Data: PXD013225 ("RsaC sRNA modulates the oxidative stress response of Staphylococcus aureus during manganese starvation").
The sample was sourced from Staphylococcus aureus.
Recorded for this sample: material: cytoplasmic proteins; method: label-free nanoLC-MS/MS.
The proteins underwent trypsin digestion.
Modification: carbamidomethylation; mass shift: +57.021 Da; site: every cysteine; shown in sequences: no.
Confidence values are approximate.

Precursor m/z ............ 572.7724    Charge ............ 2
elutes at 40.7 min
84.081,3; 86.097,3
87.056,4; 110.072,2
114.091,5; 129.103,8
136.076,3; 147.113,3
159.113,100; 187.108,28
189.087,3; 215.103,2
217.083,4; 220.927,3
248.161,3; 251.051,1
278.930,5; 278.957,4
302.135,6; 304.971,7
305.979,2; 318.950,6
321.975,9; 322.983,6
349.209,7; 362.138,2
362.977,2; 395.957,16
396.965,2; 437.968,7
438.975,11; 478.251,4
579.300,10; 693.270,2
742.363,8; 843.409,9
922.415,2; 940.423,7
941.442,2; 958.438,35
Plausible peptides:
1. SVDTYTETTK: 99%
Error: +0.6 ppm; Bonds covered: 8 of 9; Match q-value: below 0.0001
Assignments:
84.081,3 = immonium K-17; 86.097,3 = unknown
87.056,4 = unknown; 110.072,2 = unknown
114.091,5 = unknown; 129.103,8 = y1-18
136.076,3 = immonium Y; 147.113,3 = y1
159.113,100 = a2; 187.108,28 = b2
189.087,3 = DT-28 internal; 215.103,2 = VD internal
217.083,4 = DT internal; 220.927,3 = unknown
248.161,3 = y2; 251.051,1 = unknown
278.930,5 = unknown; 278.957,4 = unknown
302.135,6 = b3; 304.971,7 = unknown
305.979,2 = unknown; 318.950,6 = unknown
321.975,9 = unknown; 322.983,6 = unknown
349.209,7 = y3; 362.138,2 = unknown
362.977,2 = unknown; 395.957,16 = unknown
396.965,2 = unknown; 437.968,7 = unknown
438.975,11 = unknown; 478.251,4 = y4
579.300,10 = y5; 693.270,2 = unknown
742.363,8 = y6; 843.409,9 = y7
922.415,2 = unknown; 940.423,7 = y8-18
941.442,2 = unknown; 958.438,35 = y8